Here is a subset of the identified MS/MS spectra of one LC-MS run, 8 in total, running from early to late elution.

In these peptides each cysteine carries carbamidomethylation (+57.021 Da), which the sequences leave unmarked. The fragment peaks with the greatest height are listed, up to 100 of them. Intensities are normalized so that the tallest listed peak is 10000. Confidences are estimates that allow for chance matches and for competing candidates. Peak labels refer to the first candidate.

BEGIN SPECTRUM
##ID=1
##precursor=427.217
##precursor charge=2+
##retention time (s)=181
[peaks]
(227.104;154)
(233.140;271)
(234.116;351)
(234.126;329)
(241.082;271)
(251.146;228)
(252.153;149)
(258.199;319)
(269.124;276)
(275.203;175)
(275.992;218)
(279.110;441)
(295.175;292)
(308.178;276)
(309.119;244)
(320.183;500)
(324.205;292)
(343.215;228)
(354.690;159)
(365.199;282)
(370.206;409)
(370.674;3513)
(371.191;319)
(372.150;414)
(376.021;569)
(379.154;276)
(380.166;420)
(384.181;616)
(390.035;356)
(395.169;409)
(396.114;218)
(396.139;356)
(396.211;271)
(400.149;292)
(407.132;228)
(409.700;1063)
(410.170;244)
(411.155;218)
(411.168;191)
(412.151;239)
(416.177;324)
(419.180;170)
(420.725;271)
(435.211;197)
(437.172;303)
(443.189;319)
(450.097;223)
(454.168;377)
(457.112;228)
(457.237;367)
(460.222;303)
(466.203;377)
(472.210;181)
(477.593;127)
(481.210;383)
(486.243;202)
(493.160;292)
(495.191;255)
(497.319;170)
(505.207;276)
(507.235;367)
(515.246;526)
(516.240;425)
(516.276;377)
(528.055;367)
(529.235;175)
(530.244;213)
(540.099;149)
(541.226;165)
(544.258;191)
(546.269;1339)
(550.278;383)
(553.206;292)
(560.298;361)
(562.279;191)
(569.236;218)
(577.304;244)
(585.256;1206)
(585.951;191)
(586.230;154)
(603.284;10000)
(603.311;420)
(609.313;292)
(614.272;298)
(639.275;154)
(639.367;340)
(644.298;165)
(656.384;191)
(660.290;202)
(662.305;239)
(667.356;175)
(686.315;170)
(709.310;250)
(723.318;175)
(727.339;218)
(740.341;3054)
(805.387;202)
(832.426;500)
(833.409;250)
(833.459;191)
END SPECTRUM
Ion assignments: 546.269 = y5, 603.284 = y6 +G, 740.341 = y7 +H, 370.674 = y7 2+, 251.146 = b2 +LH, 365.199 = b4 +GG, 550.278 = b6 +GQ, 472.210 = y4-NH3, 529.235 = y5-NH3, 723.318 = y7-NH3, 233.140 = b2-H2O, 372.150 = internal-GGQE
Rank 1: LHGGGQER
Reliability: 0.99
Protein: Cysteine desulfurase (CCNA_01941, A0A0H3CAQ6); Observed mass: 852.419 Da

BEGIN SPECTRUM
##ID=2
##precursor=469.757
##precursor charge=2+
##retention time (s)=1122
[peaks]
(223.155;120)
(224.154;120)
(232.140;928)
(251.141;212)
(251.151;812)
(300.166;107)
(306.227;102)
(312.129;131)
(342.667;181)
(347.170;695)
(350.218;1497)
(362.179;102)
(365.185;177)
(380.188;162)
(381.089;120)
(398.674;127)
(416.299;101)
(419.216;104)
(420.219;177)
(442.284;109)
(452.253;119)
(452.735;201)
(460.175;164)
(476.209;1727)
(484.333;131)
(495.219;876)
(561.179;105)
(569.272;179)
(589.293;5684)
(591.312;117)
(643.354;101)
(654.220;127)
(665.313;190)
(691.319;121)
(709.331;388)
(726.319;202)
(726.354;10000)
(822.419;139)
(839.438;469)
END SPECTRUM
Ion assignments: 232.140 = y2 +GR, 347.170 = y3 +D, 476.209 = y4 +E, 589.293 = y5 +I, 726.354 = y6 +H, 839.438 = y7 +I, 420.219 = y7 2+, 350.218 = b3 +VIH, 709.331 = y6-NH3, 223.155 = internal-IH-CO, 251.151 = internal-IH, 495.219 = internal-HIED
Rank 1: VIHIEDGR
Reliability: 0.99
Protein: ABC transporter ATP-binding protein (CCNA_02173, A0A0H3C9Q6); Observed mass: 937.499 Da

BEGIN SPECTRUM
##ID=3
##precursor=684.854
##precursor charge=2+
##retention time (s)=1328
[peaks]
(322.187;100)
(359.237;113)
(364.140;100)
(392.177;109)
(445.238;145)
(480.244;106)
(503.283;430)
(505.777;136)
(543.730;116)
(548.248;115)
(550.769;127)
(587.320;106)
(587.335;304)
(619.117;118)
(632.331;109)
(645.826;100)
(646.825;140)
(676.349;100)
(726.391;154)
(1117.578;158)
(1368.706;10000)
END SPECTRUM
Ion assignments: 359.237 = y3 +ALR, 587.320 = y6 +GGN, 503.283 = y9 2+ +VYR, 726.391 = y7-NH3, 445.238 = y8-NH3 2+, 1117.578 = y10-NH3, 676.349 = precursor-NH3 2+, 1368.706 = precursor
Rank 1: YAEVYRGGNALR
Reliability: 0.90
Protein: TonB dependent receptor (CCNA_03615, A0A0H3CDK2); Observed mass: 1367.693 Da

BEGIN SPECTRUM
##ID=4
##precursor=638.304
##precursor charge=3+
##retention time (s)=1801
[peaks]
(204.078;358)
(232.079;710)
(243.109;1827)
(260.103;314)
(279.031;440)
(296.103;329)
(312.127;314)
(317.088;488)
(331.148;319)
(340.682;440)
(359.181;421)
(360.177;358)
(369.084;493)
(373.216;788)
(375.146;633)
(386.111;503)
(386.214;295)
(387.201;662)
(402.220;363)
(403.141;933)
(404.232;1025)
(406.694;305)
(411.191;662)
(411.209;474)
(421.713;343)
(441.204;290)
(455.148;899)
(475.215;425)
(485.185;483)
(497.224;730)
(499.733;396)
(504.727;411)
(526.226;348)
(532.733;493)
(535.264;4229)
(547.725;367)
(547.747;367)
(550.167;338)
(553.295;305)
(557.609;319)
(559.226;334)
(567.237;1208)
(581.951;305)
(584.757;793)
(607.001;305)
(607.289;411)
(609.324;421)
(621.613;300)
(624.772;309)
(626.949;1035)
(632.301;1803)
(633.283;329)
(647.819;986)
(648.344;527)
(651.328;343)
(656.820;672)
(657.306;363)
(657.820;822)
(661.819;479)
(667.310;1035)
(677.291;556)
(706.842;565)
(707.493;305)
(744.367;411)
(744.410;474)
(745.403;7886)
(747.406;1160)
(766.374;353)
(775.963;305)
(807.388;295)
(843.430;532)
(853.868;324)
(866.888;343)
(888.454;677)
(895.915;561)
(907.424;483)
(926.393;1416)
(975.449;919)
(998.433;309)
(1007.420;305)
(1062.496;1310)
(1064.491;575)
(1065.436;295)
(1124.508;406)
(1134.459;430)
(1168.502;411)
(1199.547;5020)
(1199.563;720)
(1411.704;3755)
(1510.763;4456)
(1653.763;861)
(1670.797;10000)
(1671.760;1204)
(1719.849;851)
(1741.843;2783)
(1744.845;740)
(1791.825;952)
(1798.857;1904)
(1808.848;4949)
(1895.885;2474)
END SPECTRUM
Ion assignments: 404.232 = y3 +TQR, 535.264 = y4 +M, 648.344 = y5 +I, 745.403 = y6 +P, 975.449 = y8 +DD, 1062.496 = y9 +S, 1199.547 = y10 +H, 656.820 = y11 2+ +I, 1411.704 = y12 +V, 1510.763 = y13 +V, 1670.797 = y14 +C, 1741.843 = y15 +A, 1798.857 = y16 +G, 243.109 = b3 +NGA, 403.141 = b4 +C, 1168.502 = b11, 584.757 = b11 2+, 633.283 = b12 2+ +P, 386.214 = y3-H2O, 387.201 = y3-NH3, 421.713 = y7-H2O 2+, 647.819 = y11-H2O 2+, 1653.763 = y14-NH3, 386.111 = b4-NH3, 485.185 = b5-NH3, 624.772 = b12-NH3 2+, 375.146 = a4, 632.301 = precursor-H2O 3+
Rank 1: NGACVVIHSDDPIMTQR
Reliability: 0.99
Protein: Imidazolonepropionase related amidohydrolase (CCNA_02050, A0A0H3C824); Observed mass: 1911.890 Da

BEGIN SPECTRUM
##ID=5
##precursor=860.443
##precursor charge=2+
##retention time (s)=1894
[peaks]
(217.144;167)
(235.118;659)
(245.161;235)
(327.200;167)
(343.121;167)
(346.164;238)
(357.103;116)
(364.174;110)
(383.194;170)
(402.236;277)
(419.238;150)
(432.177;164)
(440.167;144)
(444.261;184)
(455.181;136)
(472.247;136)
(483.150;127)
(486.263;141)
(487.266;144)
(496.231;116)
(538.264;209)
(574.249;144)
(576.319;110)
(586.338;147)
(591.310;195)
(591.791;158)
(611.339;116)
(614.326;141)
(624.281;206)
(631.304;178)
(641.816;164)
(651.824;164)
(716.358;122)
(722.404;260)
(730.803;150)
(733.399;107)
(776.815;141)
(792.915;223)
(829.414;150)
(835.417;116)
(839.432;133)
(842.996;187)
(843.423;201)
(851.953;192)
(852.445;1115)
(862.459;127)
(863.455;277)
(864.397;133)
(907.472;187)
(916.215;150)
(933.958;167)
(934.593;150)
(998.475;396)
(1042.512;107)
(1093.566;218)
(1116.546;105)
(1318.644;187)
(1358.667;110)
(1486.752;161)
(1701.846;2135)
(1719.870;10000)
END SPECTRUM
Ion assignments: 402.236 = y4, 835.417 = y9, 998.475 = y10 +Y, 235.118 = b2 +HP, 496.231 = b4 +FN, 722.404 = b6 +II, 1116.546 = b10, 1318.644 = b12 +TT, 327.200 = y3-H2O, 1093.566 = y11-H2O, 364.174 = b3-H2O, 591.310 = b5-H2O, 1042.512 = b9-NH3, 1719.870 = precursor
Rank 1: HPFNIIYSSGTTGTPK
Reliability: 0.90
Protein: Long-chain-fatty-acid--CoA ligase (CCNA_03292, A0A0H3CCX6); Observed mass: 1718.871 Da

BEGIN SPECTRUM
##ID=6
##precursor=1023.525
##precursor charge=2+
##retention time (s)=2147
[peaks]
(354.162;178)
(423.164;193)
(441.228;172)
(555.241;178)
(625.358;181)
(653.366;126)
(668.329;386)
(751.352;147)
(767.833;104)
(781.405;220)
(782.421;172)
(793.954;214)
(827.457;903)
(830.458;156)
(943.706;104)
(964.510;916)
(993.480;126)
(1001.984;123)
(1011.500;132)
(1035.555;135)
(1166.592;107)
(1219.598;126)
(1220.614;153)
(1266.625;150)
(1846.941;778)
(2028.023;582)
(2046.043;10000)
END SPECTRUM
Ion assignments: 827.457 = y7, 964.510 = y8 +H, 1035.555 = y9 +A, 1846.941 = y16, 555.241 = b6, 668.329 = b7 +I, 781.405 = b8 +L, 1011.500 = b10 +TE, 1219.598 = b12 +AH, 993.480 = b10-H2O, 2046.043 = precursor
Rank 1: AGAPEEILTEAHPHIGTFR
Reliability: 0.90
Protein: FAD-dependent dehydrogenase (CCNA_01490, A0A0H3C7H0); Observed mass: 2045.035 Da

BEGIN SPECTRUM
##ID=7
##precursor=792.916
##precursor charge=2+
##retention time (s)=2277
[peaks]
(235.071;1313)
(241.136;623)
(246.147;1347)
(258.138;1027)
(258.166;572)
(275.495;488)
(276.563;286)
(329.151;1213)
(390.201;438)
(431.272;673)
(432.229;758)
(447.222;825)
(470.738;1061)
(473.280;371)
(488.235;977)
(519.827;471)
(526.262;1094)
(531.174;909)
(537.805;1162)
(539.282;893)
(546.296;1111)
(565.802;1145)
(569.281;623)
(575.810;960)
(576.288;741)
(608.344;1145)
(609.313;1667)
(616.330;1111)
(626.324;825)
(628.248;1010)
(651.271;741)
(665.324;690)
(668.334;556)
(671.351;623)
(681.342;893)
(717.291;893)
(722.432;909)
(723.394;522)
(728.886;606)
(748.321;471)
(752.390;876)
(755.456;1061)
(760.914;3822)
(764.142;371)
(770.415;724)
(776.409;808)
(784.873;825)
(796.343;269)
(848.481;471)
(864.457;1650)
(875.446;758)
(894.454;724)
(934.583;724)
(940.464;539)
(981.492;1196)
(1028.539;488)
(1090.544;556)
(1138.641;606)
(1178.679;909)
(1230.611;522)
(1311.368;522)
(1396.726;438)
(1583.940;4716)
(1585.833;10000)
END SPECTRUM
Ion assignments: 390.201 = y3 +DQK, 447.222 = y4 +G, 546.296 = y5 +V, 609.313 = b5, 940.464 = b8 +ALM(ox), 470.738 = b8 2+, 776.409 = b7-NH3, 760.914 = precursor-CH4SO 2+
Rank 1: RFSFAALM(ox)VVGDQK
Reliability: 0.90
Protein: Small ribosomal subunit protein uS5 (rpsE, B8H4F1); Observed mass: 1583.817 Da

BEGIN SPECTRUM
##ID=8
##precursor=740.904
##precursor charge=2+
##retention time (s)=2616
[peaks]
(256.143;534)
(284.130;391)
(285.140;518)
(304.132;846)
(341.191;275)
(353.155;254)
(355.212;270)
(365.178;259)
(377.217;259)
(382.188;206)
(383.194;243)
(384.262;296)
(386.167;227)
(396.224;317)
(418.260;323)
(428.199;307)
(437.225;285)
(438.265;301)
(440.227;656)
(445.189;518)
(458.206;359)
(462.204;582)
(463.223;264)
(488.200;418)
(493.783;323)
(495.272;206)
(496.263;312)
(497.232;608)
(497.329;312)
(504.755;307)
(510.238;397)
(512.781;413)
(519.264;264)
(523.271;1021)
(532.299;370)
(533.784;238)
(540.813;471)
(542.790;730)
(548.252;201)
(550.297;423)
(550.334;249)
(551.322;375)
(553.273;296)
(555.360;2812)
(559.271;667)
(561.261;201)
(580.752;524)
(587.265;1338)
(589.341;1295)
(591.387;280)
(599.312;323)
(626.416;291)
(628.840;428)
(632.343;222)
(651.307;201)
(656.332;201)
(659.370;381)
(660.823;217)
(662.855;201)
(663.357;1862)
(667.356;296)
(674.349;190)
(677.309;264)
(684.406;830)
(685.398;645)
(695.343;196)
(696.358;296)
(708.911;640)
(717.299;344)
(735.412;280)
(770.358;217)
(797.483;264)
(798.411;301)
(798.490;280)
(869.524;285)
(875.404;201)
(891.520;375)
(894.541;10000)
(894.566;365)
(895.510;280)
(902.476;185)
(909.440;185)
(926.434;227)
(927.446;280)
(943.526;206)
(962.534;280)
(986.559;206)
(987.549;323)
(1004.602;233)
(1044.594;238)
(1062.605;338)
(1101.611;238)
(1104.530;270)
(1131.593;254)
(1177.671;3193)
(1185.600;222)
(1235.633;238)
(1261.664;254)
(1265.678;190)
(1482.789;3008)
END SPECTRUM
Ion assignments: 555.360 = y5, 684.406 = y6 +E, 797.483 = y7 +L, 894.541 = y8 +P, 540.813 = y9 2+ +W, 1177.671 = y10 +P, 589.341 = y10 2+, 662.855 = y11 2+ +M(ox), 304.132 = b3 +VGM(ox), 587.265 = b5 +PW, 926.434 = b8 +PLE, 1062.605 = y9-H2O, 532.299 = y9-NH3 2+, 559.271 = a5
Rank 1: VGM(ox)PWPLEPLGLR
Reliability: 0.99
Protein: 2-oxoacid ferredoxin oxidoreductase Vor (vor, A0A0H3CCR2); Observed mass: 1479.793 Da

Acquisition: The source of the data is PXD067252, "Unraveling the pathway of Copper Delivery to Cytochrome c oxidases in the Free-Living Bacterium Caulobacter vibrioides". Species: Caulobacter vibrioides NA1000. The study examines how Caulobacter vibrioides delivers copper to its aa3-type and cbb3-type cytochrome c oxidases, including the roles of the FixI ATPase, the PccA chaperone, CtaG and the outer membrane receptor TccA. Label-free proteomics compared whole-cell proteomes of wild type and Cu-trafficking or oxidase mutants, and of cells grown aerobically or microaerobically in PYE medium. Experimental condition: strain: NA1000; material: whole cells. Protease: trypsin. Acquired on timsTOF Pro.